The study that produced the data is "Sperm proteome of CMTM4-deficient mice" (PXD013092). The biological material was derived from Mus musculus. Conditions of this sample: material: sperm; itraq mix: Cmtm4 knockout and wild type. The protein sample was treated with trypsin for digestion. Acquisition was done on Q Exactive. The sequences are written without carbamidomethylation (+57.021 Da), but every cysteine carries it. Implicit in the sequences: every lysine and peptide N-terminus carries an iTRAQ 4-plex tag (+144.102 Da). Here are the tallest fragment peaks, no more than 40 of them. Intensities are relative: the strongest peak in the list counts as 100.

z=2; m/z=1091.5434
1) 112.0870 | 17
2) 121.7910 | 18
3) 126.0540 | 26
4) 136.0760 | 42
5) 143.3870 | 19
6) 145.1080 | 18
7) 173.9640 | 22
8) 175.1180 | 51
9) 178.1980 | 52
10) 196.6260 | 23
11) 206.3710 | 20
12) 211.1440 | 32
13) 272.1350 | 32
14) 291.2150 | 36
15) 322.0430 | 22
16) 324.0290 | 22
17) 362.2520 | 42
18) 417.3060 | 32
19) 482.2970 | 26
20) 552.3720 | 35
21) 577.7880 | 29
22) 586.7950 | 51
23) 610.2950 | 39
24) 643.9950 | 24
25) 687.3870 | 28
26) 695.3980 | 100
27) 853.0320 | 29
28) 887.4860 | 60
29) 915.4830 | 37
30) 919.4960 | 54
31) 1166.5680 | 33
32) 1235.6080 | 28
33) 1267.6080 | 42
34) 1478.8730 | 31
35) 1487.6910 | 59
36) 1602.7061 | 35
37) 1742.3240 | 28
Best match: KYDGYTSCPLVTGYNR, probability 99%
PTMs: only the fixed ones
Formula: C91[13C]6H148N24[15N]2O29S
Calculated mass: 2181.0768 Da
Error: -2.1 ppm
Explained intensity: 55%
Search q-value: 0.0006
From protein: Sulfide:quinone oxidoreductase, mitochondrial (Sqor, Q9R112)
Location: 372-387
Order not fixed by the main ion series: G4-Y5, S7-C8, P9-V11, T12-N15
Ions assigned: {"112.0870": "R-NH3 immonium", "136.0760": "Y immonium", "145.1080": "whole tag", "175.1180": "y1", "211.1440": "PL internal", "272.1350": "y2-NH3", "417.3060": "b1", "552.3720": "a2", "610.2950": "y5", "695.3980": "b3", "887.4860": "a5", "915.4830": "b5", "919.4960": "y8", "1166.5680": "y10", "1267.6080": "y11", "1487.6910": "y13", "1602.7061": "y14"}